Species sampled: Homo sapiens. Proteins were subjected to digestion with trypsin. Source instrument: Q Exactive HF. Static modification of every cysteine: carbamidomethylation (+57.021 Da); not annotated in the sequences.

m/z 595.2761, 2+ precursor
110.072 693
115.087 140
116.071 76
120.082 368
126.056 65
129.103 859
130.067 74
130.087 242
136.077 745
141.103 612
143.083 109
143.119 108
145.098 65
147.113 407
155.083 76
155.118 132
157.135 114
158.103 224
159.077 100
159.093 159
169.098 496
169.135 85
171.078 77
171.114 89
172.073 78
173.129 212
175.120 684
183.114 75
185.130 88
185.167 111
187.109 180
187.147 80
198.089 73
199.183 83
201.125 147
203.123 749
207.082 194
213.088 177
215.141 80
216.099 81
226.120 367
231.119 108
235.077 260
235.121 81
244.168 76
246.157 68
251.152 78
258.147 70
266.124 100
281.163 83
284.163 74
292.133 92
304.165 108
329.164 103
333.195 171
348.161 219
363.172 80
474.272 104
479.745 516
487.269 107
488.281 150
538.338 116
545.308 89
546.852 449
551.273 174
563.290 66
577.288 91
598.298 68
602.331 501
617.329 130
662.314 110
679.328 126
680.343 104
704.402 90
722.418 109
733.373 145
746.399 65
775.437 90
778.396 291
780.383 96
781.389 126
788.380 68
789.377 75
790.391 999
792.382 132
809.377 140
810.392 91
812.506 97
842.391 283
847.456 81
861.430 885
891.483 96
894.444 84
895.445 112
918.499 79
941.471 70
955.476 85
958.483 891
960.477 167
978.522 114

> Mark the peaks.
y1	147.113
y2	333.195
y4	551.273
y5	679.328
y6	842.391
y7	955.476
b2	235.077
b3	348.161
y1-H2O	129.103
y1-NH3	130.087
y4-CH4SO	487.269
y6-CH4SO	778.396
y7-CH4SO	891.483
b2-CH4SO	171.078
b3-CH4SO	284.163
a2	207.082
immonium Y	136.077
immonium W	159.093

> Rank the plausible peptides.
M(ox)SIYQAM(ox)WK, probability 99%

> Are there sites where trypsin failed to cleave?
Missed cleavages: none.

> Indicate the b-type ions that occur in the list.
b2 and b3.